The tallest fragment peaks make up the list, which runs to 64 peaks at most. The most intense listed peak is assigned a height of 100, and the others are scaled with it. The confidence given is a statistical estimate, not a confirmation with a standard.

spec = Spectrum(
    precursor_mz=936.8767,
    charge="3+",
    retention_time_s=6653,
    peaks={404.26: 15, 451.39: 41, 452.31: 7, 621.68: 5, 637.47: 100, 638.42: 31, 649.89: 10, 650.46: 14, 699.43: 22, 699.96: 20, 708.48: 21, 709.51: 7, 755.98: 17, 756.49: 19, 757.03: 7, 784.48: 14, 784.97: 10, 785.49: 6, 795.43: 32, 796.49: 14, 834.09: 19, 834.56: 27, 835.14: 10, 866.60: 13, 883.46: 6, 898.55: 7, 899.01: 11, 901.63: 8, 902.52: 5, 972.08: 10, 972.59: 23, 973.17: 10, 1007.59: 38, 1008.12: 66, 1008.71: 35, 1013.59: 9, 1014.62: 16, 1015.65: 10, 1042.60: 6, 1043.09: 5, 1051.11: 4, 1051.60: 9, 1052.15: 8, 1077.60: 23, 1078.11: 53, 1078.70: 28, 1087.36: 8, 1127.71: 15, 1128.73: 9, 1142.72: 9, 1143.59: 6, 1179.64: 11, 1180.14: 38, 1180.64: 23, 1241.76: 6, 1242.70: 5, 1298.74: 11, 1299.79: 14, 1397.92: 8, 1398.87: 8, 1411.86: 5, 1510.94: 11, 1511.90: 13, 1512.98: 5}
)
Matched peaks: 451.39 = y1 +K(+304.21); 637.47 = y2 +W; 708.48 = y3 +A; 795.43 = y4 +S; 866.60 = y5 +A; 1013.59 = y6 +F; 1142.72 = y7 +E; 1411.86 = y10 +IGV; 404.26 = b1 +(+304.21)-V; 901.63 = b6; 1014.62 = b7 +I; 1127.71 = b8 +L; 1397.92 = b12; 834.09 = b15²⁺ +IGV; 899.01 = b16²⁺ +E; 972.08 = b17²⁺ +F; 1007.59 = b18²⁺ +A; 1051.11 = b19²⁺ +S; 1180.14 = b21²⁺ +AW; 883.46 = b6-H2O; 1078.11 = b20-H2O²⁺; 649.89 = b11²⁺ or y9²⁺; 699.43 = b4-H2O or b12²⁺; 755.98 = y11²⁺ or b13²⁺; 784.48 = y12²⁺ or b14²⁺; 1298.74 = y9 or b11; 1510.94 = b13 or y11; 452.31 = y1 M+1; 638.42 = y2 M+1; 709.51 = y3 M+1; 796.49 = y4 M+1; 902.52 = b6 M+1; 1015.65 = b7 M+1; 1128.73 = b8 M+1; 1143.59 = y7 M+1; 1398.87 = b12 M+1
Top hit: (+304.21)-VPESAIILGGGVIGVEFASAWK(+304.21) (very strong, 99%)
PTMs: a TMTpro tag on the N-terminus and a TMTpro tag on K22 | Chemical formula: C119[13C]14H212N26[15N]4O35 | Theoretical neutral mass: 2807.6082 Da | Precursor mass error: +0.0 ppm | Matched intensity: 61% | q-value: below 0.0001 | Measured neutral mass: 2807.608 Da | Stretches of unproven order: P2-I6, G9-V12, I13-V15

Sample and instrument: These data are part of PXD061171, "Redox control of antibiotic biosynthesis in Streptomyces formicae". Organism of origin: Streptomyces formicae. Sample details: material: whole-cell biomass; medium: SFM agar; time: 5 days growth. The digest was prepared with trypsin. Peptides were fragmented with CID and the spectra were recorded on Orbitrap Eclipse. Fragment m/z values are accurate only to about 0.5.